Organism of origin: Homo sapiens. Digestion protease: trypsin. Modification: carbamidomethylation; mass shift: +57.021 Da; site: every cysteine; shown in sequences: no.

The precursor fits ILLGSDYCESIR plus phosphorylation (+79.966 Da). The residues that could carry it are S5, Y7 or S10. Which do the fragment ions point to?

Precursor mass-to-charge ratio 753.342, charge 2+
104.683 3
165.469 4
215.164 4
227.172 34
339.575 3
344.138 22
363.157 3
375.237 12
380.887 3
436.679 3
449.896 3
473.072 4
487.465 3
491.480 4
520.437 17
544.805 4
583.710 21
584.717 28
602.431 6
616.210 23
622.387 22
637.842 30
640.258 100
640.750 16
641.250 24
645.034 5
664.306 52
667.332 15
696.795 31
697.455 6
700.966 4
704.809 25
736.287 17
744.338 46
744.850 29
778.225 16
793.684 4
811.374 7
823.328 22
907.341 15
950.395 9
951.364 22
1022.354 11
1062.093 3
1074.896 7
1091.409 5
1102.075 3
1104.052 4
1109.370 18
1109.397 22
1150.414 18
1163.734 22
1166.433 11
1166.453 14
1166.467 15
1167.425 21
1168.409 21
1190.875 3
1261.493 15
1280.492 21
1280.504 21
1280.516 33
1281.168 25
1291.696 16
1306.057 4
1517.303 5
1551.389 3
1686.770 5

The location is Y7: ILLGSDY(ph)CESIR. y6 at 907.341 and y7 at 1022.354: consistent with Y7, not with S5. The evidence from y3 at 375.237 and y5 at 664.306 fits Y7 and not S10.

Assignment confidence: 99%
Peaks accounted for:
375.237,y3
664.306,y5
907.341,y6
1022.354,y7
1109.397,y8
1166.433,y9
583.710,y9++
640.258,y10++
696.795,y11++
227.172,b2
1261.493,y10-H2O
744.338,p-H2O++